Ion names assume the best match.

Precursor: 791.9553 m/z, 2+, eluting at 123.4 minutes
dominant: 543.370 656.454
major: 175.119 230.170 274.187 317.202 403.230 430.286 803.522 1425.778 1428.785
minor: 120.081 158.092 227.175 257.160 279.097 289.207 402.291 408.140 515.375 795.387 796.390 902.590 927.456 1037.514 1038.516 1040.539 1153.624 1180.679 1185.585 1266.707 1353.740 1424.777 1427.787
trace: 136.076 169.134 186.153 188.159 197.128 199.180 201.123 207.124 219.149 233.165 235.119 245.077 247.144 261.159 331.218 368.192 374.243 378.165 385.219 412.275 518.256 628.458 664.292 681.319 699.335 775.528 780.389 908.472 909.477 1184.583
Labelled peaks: [(120.081, "immonium F"), (136.076, "immonium Y"), (158.092, "y1-NH3"), (175.119, "y1"), (199.180, "internal LL-CO"), (219.149, "internal FV-CO"), (227.175, "internal LL"), (230.170, "intact tag"), (233.165, "internal IF-CO"), (245.077, "internal DE"), (247.144, "internal FV"), (257.160, "y2-NH3"), (261.159, "internal IF"), (274.187, "y2"), (279.097, "internal YD"), (289.207, "a1"), (317.202, "b1"), (374.243, "internal LIF"), (378.165, "internal VYD"), (385.219, "y3-H2O"), (402.291, "a2"), (403.230, "y3"), (408.140, "internal YDE"), (412.275, "b2-H2O"), (430.286, "b2"), (515.375, "a3"), (518.256, "y4"), (543.370, "b3"), (628.458, "a4"), (656.454, "b4"), (664.292, "y5-NH3"), (681.319, "y5"), (775.528, "a5"), (780.389, "y6"), (803.522, "b5"), (902.590, "b6"), (927.456, "y7"), (1040.539, "y8"), (1153.624, "y9"), (1180.679, "b8"), (1266.707, "y10")]
Putative peptide: [TMT6plex]-SLLIFVYDEVR (near certain, 99%)
PTMs: a TMT 6/10/11-plex tag on the N-terminus; Elemental formula: C72[13C]4H120N15[15N]O20; Monoisotopic mass: 1581.8969 Da; Precursor error: -0.6 ppm; Share of listed intensity explained: 79%; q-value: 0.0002; Protein: Sodium/potassium-transporting ATPase subunit alpha-1 (Atp1a1, Q8VDN2); Protein's organism: Mus musculus; Termini: one end was not made by the enzyme

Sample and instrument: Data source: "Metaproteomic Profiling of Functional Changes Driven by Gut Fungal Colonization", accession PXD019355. The sample was taken from Mus musculus. Recorded for this sample: material: jejunal tissue. The peptides come from proteins digested with trypsin. Data were collected with HCD fragmentation on Orbitrap Fusion Lumos.